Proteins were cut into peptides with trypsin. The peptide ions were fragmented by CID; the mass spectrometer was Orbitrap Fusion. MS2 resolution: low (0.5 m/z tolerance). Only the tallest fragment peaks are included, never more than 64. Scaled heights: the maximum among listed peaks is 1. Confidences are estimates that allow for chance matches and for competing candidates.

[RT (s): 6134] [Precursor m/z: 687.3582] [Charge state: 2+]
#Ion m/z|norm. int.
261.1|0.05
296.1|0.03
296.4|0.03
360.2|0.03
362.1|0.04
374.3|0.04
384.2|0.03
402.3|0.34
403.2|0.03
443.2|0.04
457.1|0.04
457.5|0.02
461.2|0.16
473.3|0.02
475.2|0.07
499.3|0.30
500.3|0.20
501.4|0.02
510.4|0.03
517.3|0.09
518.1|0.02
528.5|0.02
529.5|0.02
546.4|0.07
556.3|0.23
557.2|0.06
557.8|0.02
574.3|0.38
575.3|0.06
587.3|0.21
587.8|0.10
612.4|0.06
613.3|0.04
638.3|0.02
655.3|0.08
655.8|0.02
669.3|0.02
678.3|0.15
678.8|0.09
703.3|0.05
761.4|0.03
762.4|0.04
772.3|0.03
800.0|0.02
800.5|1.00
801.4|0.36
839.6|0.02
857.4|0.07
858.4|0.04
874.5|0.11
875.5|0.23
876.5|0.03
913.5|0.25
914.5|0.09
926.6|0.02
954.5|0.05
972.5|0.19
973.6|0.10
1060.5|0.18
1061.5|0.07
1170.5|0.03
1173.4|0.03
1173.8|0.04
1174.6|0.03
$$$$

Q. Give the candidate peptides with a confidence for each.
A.
* VTIM(ox)LPWDPTGK 99%

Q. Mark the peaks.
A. 384.2 y4-H2O, 402.3 y4, 403.2 y4 13C, 443.2 b4-H2O, 461.2 b4, 499.3 y5-H2O, 517.3 y5, 518.1 y5 13C, 546.4 a5, 556.3 b5-H2O, 557.2 b5-H2O 13C, 574.3 b5, 575.3 b5 13C, 587.3 y10++, 678.3 prec-H2O++, 703.3 y6, 800.5 y7, 801.4 y7 13C, 839.6 b7-H2O, 857.4 b7, 858.4 b7 13C, 913.5 y8, 914.5 y8 13C, 954.5 b8-H2O, 972.5 b8, 973.6 b8 13C, 1060.5 y9, 1061.5 y9 13C, 1170.5 b10

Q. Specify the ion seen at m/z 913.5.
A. m/z 913.5: y8, the last 8 residues (LPWDPTGK), charge 1+.

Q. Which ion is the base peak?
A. Identity of m/z 800.5: y7 - the last 7 residues (PWDPTGK), charge 1+.

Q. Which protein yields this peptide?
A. 40S ribosomal protein S3 (AB1Y20_010291, A0AB34K8H5), residues 186 to 197.